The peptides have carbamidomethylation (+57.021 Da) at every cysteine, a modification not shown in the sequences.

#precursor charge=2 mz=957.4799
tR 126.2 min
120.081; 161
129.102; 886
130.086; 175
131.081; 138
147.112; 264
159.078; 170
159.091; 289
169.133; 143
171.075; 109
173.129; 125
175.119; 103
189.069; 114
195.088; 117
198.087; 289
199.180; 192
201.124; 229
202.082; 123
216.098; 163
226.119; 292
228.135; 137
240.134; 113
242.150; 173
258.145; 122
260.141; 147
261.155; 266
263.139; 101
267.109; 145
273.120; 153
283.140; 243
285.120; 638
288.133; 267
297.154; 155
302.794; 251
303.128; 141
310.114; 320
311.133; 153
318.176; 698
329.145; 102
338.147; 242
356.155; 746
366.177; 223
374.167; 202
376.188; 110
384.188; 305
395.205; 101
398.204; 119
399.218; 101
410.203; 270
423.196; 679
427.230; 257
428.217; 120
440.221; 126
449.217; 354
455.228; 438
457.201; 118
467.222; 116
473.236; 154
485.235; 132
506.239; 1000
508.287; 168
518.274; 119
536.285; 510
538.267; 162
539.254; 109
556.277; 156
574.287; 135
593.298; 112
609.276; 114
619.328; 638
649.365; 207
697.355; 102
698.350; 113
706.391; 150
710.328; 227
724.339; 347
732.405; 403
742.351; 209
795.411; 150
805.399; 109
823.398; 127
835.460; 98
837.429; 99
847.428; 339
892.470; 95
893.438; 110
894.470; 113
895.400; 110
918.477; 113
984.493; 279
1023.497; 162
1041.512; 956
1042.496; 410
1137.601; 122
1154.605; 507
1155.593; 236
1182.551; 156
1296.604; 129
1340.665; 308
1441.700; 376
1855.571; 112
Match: ASGGTVTWLGHDLLGMGNK (confidence 0.99)
Modifications: none | Intensity explained: 57% | Backbone bonds with an ion: 17 of 18 | Organism: Proteus mirabilis
Fragment assignments: 506.239 -> y5 | 1041.512 -> y10 | 129.102 -> y1-H2O | 356.155 -> b5-H2O | 318.176 -> y3 | 423.196 -> internal-LGHD | 619.328 -> y6 | 1154.605 -> y11 | 455.228 -> b6-H2O | 732.405 -> y7 | 449.217 -> y4 | 847.428 -> y8 | 310.114 -> internal-GHD | 1340.665 -> y12 | 198.087 -> b3-H2O | 159.091 -> imm. W | 984.493 -> y9 | 288.133 -> internal-TW | 261.155 -> y2 | 147.112 -> y1 | 201.124 -> internal-TV | 366.177 -> internal-HDL | 742.351 -> b8-H2O | 374.167 -> b5 | 130.086 -> y1-NH3 | 159.078 -> b2 | 216.098 -> b3 | 1023.497 -> y10-H2O | 1182.551 -> b12 | 556.277 -> b7-H2O | 473.236 -> b6 | 273.120 -> b4 | 260.141 -> internal-TW-CO | 303.128 -> internal-SGGT | 131.081 -> a2 | 574.287 -> b7 | 173.129 -> internal-TV-CO | 202.082 -> internal-SGG | 258.145 -> internal-GTV | 195.088 -> internal-GH | 189.069 -> internal-GM | 240.134 -> internal-GTV-H2O

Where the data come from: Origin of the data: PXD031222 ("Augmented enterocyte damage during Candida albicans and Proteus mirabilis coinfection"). The study's record names Candida albicans and Proteus mirabilis HI4320. Recorded for this sample: strain: HI4320; medium: KBM cell culture medium; treatment: none (unconditioned medium); time: 5 h. Protease for the digest: trypsin. Which instrument? Q Exactive HF.